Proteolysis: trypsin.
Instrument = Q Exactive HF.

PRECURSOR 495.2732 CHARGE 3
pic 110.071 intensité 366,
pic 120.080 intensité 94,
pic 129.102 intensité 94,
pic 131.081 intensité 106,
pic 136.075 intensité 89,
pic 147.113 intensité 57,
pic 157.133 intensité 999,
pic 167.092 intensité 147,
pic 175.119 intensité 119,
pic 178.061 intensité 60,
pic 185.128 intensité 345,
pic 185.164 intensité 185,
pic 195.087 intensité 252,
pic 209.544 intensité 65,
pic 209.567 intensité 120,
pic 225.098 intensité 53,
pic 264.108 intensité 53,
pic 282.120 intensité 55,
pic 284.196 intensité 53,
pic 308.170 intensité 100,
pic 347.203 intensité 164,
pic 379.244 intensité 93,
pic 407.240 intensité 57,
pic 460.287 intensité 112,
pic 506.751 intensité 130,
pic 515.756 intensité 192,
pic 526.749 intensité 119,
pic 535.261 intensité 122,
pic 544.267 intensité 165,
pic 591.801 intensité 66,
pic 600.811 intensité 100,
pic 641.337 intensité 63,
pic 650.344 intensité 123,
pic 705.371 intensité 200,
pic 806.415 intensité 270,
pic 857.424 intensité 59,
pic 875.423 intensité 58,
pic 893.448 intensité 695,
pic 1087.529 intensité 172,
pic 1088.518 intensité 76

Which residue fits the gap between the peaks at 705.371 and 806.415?
Spacing 101.044 -> threonine (T), residue mass 101.048.

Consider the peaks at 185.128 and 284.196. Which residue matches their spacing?
The separation is 99.068, consistent with valine (V) at residue mass 99.068.

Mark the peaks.
110.071 → H immonium
157.133 → a2+
167.092 → internal-GH-CO
175.119 → y1+
185.128 → b2+
195.087 → internal-GH
225.098 → internal-HS
264.108 → internal-GHS-H2O
282.120 → internal-GHS
284.196 → b3+
308.170 → internal-IGH
347.203 → y3+
407.240 → internal-VIGH
460.287 → y4+
506.751 → y10-H2O++
515.756 → y10++
535.261 → y11-H2O++
544.267 → y11++
591.801 → y12-H2O++
600.811 → y12++
641.337 → y13-H2O++
650.344 → y13++
705.371 → y7+
806.415 → y8+
893.448 → y9+
1087.529 → y11+

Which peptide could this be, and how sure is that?
AIVIGHSTGGMLATR
Match confidence: 0.99

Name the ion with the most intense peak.
At m/z 157.133 the ion is a2+, which denotes the first 2 residues (AI), charge 1+, minus CO.